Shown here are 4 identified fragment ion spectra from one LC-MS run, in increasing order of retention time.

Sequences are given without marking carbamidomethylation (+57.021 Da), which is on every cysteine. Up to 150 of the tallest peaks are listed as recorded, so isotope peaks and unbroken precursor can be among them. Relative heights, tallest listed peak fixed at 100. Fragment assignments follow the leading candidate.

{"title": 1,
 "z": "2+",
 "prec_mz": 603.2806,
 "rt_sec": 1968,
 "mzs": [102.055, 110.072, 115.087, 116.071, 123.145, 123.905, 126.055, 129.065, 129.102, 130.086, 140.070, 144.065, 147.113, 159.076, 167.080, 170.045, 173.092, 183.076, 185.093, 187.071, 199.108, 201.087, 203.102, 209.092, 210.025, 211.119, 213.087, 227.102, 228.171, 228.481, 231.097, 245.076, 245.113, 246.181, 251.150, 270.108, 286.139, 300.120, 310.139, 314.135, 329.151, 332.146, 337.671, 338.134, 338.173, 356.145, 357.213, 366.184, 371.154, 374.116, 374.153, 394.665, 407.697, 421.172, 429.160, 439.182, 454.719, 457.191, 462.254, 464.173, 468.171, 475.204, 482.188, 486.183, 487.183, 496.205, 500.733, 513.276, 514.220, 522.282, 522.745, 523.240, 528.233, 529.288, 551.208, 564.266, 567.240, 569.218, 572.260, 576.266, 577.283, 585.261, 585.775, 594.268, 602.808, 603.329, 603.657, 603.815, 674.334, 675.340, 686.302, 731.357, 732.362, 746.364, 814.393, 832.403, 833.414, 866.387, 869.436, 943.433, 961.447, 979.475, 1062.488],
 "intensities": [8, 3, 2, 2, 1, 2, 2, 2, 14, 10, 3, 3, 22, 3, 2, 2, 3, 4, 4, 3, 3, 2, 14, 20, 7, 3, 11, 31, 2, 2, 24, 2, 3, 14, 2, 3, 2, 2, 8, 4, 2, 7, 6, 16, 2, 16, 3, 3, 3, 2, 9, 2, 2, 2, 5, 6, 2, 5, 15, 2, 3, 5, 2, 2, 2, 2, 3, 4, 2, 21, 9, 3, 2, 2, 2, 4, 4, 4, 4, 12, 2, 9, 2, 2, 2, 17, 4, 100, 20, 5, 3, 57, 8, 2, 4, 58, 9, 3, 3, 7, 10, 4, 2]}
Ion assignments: 102.055 imm(E), 116.071 a(1), 129.102 y(1)-H2O, 130.086 y(1)-NH3, 144.065 b(1), 147.113 y(1), 159.076 internal-TG, 185.093 internal-PD-CO, 203.102 internal-TE-CO, 213.087 internal-PD, 227.102 b(2)-H2O, 228.171 y(2)-H2O, 231.097 internal-TE, 245.113 b(2), 246.181 y(2), 270.108 internal-GPD, 300.120 internal-PDS, 314.135 internal-TET-H2O, 332.146 internal-TET, 337.671 y(6)²⁺, 338.173 y(6)²⁺ M+1, 356.145 b(3)-H2O, 357.213 y(3)-H2O, 366.184 y(7)²⁺, 371.154 internal-TGPD, 374.153 b(3), 407.697 y(8)-H2O²⁺, 429.160 internal-PDSE, 457.191 b(4)-H2O, 462.254 y(4), 475.204 b(4), 522.745 y(10)-H2O²⁺, 523.240 y(10)-NH3²⁺, 528.233 internal-PDSEV, 577.283 y(5), 674.334 y(6), 675.340 y(6) M+1, 731.357 y(7), 732.362 y(7) M+1, 814.393 y(8)-H2O, 832.403 y(8), 833.414 y(8) M+1, 943.433 y(9)-H2O, 961.447 y(9), 1062.488 y(10)
Sequences that fit:
1) (+42.01)-TTETGPDSEVK (confidence 0.99)
Monoisotopic mass: 1204.5459 Da
Precursor mass error: +0.6 ppm
Matched intensity: 57%
Backbone bonds with an ion: 9 of 10
Protein match: Band 4.1-like protein 1 (EPB41L1, Q9H4G0)
Stretches of unproven order: S8-E9

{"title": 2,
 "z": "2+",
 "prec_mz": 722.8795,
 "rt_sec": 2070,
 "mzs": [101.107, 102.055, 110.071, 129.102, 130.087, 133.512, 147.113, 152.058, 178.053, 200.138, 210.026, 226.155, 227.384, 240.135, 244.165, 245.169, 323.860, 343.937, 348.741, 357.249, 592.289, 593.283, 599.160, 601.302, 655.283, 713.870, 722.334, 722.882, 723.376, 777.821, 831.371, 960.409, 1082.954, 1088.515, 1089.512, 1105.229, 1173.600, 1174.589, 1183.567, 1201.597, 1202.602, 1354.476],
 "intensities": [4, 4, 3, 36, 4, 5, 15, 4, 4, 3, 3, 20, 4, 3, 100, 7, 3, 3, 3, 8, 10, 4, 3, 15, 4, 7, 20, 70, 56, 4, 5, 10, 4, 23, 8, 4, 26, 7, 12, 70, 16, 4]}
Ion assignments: 101.107 imm(K), 102.055 imm(E), 129.102 y(1)-H2O, 130.087 y(1)-NH3, 147.113 y(1), 226.155 y(2)-H2O, 244.165 y(2), 245.169 y(2) M+1, 357.249 y(3), 592.289 b(10)-H2O²⁺, 601.302 b(10)²⁺, 713.870 precursor-H2O²⁺, 722.882 precursor²⁺, 831.371 b(7), 960.409 b(8), 1088.515 b(9), 1089.512 b(9) M+1, 1173.600 a(10), 1201.597 b(10), 1202.602 b(10) M+1
Sequences that fit:
1) ASSWNREEKIPK (confidence 0.90)
Monoisotopic mass: 1443.7470 Da
Precursor mass error: -1.8 ppm
Matched intensity: 74%
Backbone bonds with an ion: 5 of 11
Protein match: Neuronal-specific septin-3 (SEPTIN3, Q9UH03)
Stretches of unproven order: A1-E7

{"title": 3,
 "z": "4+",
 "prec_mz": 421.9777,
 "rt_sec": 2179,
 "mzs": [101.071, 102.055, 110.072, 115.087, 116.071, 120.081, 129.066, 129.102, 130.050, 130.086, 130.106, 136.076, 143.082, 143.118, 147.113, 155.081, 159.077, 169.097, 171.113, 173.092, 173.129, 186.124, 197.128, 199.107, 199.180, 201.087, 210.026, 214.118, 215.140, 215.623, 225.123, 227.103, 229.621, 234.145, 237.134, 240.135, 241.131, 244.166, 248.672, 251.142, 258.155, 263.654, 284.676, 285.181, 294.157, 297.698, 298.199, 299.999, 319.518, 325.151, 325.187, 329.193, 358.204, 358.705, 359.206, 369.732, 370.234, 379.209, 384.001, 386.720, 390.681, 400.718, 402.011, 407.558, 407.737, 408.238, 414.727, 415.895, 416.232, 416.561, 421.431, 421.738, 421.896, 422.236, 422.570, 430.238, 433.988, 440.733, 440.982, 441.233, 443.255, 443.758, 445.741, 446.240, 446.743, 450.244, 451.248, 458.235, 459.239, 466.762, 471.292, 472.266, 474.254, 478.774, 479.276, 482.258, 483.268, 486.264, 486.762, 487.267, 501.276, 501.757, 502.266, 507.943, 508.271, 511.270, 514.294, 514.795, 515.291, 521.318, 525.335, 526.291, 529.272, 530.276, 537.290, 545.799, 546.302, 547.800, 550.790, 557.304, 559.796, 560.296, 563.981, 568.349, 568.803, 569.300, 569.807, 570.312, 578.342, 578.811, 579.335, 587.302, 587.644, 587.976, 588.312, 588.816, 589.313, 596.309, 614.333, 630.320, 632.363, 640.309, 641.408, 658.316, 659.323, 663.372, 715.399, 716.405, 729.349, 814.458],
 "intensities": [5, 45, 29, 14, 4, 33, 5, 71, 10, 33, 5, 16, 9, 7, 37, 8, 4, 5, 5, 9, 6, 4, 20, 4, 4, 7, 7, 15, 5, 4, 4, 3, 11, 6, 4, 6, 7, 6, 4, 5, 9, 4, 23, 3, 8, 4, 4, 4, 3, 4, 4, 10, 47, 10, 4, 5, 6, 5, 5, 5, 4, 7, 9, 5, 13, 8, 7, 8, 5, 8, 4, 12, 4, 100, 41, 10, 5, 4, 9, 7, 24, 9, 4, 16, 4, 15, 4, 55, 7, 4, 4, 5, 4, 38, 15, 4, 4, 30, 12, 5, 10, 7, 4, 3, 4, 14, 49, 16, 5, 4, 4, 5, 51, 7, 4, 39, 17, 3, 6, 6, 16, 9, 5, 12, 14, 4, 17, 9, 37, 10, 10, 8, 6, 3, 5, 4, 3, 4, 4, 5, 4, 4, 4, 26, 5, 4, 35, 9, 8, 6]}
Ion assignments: 101.071 internal-GA-CO, 102.055 imm(E), 110.072 imm(H), 115.087 internal-AA-CO, 120.081 imm(F), 129.066 internal-GA, 129.102 y(1)-H2O, 130.086 y(1)-NH3, 130.106 y(1)-H2O M+1, 143.082 internal-AA, 143.118 internal-AV-CO, 147.113 y(1), 171.113 internal-AV, 173.092 internal-AE-CO, 201.087 internal-AE, 214.118 internal-AAA, 229.621 b(4)²⁺, 237.134 internal-VH, 241.131 b(2)-NH3, 258.155 b(2), 294.157 internal-VHG, 319.518 y(9)³⁺, 329.193 b(3), 358.204 y(6)²⁺, 358.705 y(6)²⁺ M+1, 359.206 y(6)²⁺ M+2, 379.209 internal-AAVH, 407.737 y(7)²⁺, 408.238 y(7)²⁺ M+1, 430.238 a(4), 443.255 y(8)²⁺, 443.758 y(8)²⁺ M+1, 458.235 b(4), 459.239 b(4) M+1, 478.774 y(9)²⁺, 479.276 y(9)²⁺ M+1, 501.276 a(5), 514.294 y(10)²⁺, 514.795 y(10)²⁺ M+1, 515.291 y(10)²⁺ M+2, 521.318 y(4), 529.272 b(5), 530.276 b(5) M+1, 569.807 y(11)-H2O²⁺, 570.312 y(11)-H2O²⁺ M+1, 578.342 y(5), 578.811 y(11)²⁺, 614.333 y(12)²⁺, 630.320 a(6), 640.309 b(6)-H2O, 658.316 b(6), 659.323 b(6) M+1, 715.399 y(6), 716.405 y(6) M+1, 729.349 b(7)
Sequences that fit:
1) TRAEAEAAAVHGARFK (confidence 0.99)
Monoisotopic mass: 1683.8805 Da
Precursor mass error: +0.7 ppm
Matched intensity: 54%
Backbone bonds with an ion: 12 of 15
Protein match: RNA-binding protein 26 (RBM26, Q5T8P6)
Stretches of unproven order: T1-R2, A13-F15

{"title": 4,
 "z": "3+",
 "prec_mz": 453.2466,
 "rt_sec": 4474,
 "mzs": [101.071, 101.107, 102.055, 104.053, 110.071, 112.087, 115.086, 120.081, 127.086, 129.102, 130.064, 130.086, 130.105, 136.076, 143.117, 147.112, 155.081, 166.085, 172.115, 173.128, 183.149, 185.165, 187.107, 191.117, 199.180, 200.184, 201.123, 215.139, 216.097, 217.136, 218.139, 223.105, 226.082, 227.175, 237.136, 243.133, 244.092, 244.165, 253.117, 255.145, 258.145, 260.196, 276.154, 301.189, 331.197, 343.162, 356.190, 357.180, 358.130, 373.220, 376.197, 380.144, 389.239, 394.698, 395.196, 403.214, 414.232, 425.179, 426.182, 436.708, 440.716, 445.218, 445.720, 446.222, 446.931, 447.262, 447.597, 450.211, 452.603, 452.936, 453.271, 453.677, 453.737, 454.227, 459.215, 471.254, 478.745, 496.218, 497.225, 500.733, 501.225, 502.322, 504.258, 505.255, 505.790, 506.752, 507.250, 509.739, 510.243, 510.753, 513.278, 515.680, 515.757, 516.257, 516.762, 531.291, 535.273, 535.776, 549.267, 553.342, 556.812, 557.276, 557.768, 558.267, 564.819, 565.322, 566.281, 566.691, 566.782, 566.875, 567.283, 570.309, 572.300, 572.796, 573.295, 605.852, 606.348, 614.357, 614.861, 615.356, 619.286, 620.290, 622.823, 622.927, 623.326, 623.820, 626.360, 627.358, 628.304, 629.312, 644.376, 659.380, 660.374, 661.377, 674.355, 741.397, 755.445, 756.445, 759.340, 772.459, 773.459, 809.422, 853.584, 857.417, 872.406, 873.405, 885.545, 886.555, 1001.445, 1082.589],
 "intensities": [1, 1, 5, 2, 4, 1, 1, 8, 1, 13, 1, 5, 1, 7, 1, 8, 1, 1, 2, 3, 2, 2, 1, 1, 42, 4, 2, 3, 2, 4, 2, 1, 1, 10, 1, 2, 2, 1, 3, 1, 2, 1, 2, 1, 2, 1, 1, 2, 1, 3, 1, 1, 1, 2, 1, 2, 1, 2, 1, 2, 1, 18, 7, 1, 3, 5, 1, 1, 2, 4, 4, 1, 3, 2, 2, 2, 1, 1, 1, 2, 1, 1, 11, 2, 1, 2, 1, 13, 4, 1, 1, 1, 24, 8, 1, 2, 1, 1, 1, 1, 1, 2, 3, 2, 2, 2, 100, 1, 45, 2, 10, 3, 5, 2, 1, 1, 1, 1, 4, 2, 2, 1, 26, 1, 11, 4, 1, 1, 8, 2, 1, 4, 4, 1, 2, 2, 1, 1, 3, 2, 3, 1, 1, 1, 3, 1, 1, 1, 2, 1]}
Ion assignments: 102.055 y(1)-H2O, 104.053 imm(M), 112.087 imm(R-NH3), 199.180 a(2), 200.184 a(2) M+1, 215.139 internal-IE-CO, 216.097 internal-EN-CO, 226.082 internal-EN-H2O, 227.175 b(2), 243.133 internal-IE, 244.092 internal-EN, 356.190 y(3)-NH3, 373.220 y(3), 436.708 y(7)-NH3²⁺, 445.218 y(7)²⁺, 445.720 y(7)²⁺ M+1, 446.222 y(7)²⁺ M+2, 500.733 y(8)-H2O²⁺, 501.225 y(8)-NH3²⁺, 504.258 y(4), 509.739 y(8)²⁺, 510.243 y(8)²⁺ M+1, 513.278 internal-IENR, 557.276 y(9)-H2O²⁺, 557.768 y(9)-NH3²⁺, 558.267 y(9)-NH3²⁺ M+1, 566.281 y(9)²⁺, 566.782 y(9)²⁺ M+1, 567.283 y(9)²⁺ M+2, 619.286 y(5), 620.290 y(5) M+1, 622.823 y(10)²⁺, 623.326 y(10)²⁺ M+1, 872.406 y(7)-NH3, 873.405 y(7)-NH3 M+1, 1001.445 y(8)-NH3
Sequences that fit:
1) LIIENRDMPRT (confidence 0.99)
Monoisotopic mass: 1356.7184 Da
Precursor mass error: -0.3 ppm
Matched intensity: 57%
Backbone bonds with an ion: 7 of 10
Protein match: LYR motif-containing protein 4 (LYRM4, Q9HD34)
Stretches of unproven order: N5-R6, P9-T11

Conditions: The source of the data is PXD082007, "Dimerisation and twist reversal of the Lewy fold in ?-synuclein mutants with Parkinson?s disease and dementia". The sample comes from Homo sapiens. Recorded for this sample: material: brain; extract: sarkosyl-insoluble fraction; method: label-free LC-MS/MS, Q Exactive Plus. The protein sample was treated with trypsin for digestion. Fragment ions were generated by HCD.